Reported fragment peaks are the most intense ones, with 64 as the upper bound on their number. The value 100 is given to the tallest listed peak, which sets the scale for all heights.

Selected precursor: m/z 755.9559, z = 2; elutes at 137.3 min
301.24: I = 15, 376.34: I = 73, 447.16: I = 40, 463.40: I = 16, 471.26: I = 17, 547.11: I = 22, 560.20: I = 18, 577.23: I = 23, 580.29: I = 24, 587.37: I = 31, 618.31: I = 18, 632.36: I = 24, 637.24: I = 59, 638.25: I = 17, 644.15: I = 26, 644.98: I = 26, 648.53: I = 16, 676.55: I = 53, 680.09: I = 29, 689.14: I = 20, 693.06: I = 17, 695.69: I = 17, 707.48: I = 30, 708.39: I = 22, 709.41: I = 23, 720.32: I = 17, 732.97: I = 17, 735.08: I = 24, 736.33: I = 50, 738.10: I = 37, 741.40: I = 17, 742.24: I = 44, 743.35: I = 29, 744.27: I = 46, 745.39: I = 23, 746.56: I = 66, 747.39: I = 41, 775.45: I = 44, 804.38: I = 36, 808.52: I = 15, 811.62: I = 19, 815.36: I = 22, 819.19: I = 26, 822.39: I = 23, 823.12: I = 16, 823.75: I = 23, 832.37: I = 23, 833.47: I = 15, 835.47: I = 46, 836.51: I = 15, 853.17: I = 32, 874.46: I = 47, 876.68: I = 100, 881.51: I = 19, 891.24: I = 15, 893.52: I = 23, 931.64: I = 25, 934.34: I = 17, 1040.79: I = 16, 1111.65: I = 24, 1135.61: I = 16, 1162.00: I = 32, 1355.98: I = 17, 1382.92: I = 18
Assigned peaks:
376.34 → y1 +K[TMT6plex]
447.16 → y2 +A
707.48 → y4 +LF
822.39 → y5 +D
893.52 → y6 +A
1040.79 → y7 +F
1111.65 → y8 +A
301.24 → b1 +[TMT6plex]-A
471.26 → b3 +VA
618.31 → b4 +F
804.38 → b6 +AD
1135.61 → b9 +LFA
746.56 → parent-H2O(2+)
Leading candidate: [TMT6plex]-AVAFADLFAK[TMT6plex]
Confidence: 99%
PTMs: a TMT 6/10/11-plex tag on the N-terminus and a TMT 6/10/11-plex tag on K10
Calculated monoisotopic mass: 1509.8961 Da
Intensity explained: 22%
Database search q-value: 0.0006
Taxon: Paratrimastix pyriformis
Neutral mass: 1509.897 Da
Order taken from the database: L7-F8

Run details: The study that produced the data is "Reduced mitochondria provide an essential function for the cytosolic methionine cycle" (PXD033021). Organism: Paratrimastix pyriformis. The sample: material: cells; tmt channels: differential centrifugation subcellular fractions (LOPIT). The protease here was trypsin. Instrument used: Orbitrap Fusion. Fragmentation used: CID. Expect fragment mass errors of up to 0.5 m/z.